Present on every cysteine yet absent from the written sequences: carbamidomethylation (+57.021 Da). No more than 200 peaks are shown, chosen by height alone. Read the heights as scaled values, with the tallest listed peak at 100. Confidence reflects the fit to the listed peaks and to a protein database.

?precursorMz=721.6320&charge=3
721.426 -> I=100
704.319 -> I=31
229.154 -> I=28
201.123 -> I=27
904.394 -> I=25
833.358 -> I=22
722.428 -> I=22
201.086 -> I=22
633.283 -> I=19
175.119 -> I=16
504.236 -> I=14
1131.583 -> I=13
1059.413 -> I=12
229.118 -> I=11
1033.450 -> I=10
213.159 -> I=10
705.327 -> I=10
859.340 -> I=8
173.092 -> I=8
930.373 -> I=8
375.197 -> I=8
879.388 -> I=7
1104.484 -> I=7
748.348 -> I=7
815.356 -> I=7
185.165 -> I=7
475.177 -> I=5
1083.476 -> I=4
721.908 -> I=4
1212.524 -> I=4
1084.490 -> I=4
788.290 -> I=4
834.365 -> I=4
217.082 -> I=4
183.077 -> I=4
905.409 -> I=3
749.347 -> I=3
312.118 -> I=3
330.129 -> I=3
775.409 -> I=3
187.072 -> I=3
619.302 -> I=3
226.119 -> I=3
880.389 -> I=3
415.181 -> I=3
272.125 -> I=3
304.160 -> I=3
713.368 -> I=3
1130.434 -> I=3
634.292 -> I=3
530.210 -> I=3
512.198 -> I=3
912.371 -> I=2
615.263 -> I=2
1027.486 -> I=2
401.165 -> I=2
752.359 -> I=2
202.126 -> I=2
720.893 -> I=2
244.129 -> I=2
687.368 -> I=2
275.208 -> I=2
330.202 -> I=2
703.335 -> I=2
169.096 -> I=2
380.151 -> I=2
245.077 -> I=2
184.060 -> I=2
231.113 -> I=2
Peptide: VGEEDEEAAEAEAEAEEAER (99%)
Molecular formula: C85H131N23O43; Error: -1.4 ppm; Bonds covered: 15 of 19; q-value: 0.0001; Observed mass: 2161.874 Da
Peak identities: 175.119 (y1 +R); 304.160 (y2 +E); 375.197 (y3 +A); 504.236 (y4 +E); 633.283 (y5 +E); 704.319 (y6 +A); 833.358 (y7 +E); 904.394 (y8 +A); 1033.450 (y9 +E); 1104.484 (y10 +A); 415.181 (b4); 530.210 (b5 +D); 788.290 (b7 +EE); 859.340 (b8 +A); 930.373 (b9 +A); 1059.413 (b10 +E); 1130.434 (b11 +A); 615.263 (y5-18); 815.356 (y7-18); 512.198 (b5-18); 912.371 (b9-18); 173.092 (EA-28 internal); 183.077 (EA-18 internal); 187.072 (GE internal); 201.086 (EA internal); 217.082 (ED-28 internal); 245.077 (ED internal); 272.125 (EAA internal); 312.118 (EEA-18 internal); 330.129 (EEA internal); 401.165 (EEAA internal); 705.327 (y6 isotope); 834.365 (y7 isotope)

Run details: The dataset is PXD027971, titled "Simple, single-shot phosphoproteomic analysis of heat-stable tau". Organisms in this study: Macaca mulatta and Rattus norvegicus. Digestion enzyme: trypsin. MS used: Q Exactive.